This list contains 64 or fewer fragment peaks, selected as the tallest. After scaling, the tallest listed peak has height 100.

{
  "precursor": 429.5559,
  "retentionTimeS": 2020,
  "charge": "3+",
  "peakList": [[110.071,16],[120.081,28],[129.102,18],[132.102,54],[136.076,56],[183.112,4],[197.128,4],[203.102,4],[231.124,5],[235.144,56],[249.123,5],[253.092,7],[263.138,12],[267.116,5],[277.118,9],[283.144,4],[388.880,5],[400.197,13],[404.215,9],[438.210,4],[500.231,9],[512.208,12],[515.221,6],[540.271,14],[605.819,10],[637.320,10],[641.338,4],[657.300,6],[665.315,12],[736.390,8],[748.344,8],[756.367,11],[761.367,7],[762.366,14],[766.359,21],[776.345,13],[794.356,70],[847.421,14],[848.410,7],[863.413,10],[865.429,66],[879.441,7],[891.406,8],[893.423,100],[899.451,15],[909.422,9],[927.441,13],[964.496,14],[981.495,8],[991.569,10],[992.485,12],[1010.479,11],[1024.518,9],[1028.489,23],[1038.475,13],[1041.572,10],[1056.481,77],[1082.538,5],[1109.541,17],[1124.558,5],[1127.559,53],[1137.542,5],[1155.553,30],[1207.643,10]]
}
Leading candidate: YVHDKHFEVL
Estimated confidence: 99%
Modifications: none | Molecular formula: C61H87N15O16 | Explained intensity: 45% | Bond coverage: 6 of 9 | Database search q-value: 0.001 | Neutral mass: 1285.646 Da | Order taken from the database: Y1-V2, K5-F7
Fragment annotation: y1+ (132.102); y8+ (1024.518); b2+ (263.138); b3+ (400.197); b4+ (515.221); b7+ (927.441); b8+ (1056.481); b9+ (1155.553); b6-H2O+ (762.366); b7-H2O+ (909.422); b8-H2O+ (1038.475); b9-H2O+ (1137.542); a2+ (235.144); a7+ (899.451); a8+ (1028.489); a9+ (1127.559); immonium H (110.071); immonium F (120.081); immonium Y (136.076)

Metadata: The sample is from Homo sapiens. The study asks whether proteasome-catalyzed peptide cis-splicing generates HLA class I-bound HIV-1 epitopes on infected cells. HLA-I peptides were immunoprecipitated from HIV-1-infected and uninfected human cell lines (C8166 T cells and CD4.221 single HLA allele transfectants) and sequenced de novo by LC-MS/MS to find spliced viral peptides. The sample: strain: C8166; material: T cell line cells; treatment: uninfected; extract: HLA class I-bound peptides (W6/32 immunoprecipitation). Was there a digestion step? No, the peptides were measured without protease treatment. The peptides were measured on Orbitrap Fusion Lumos.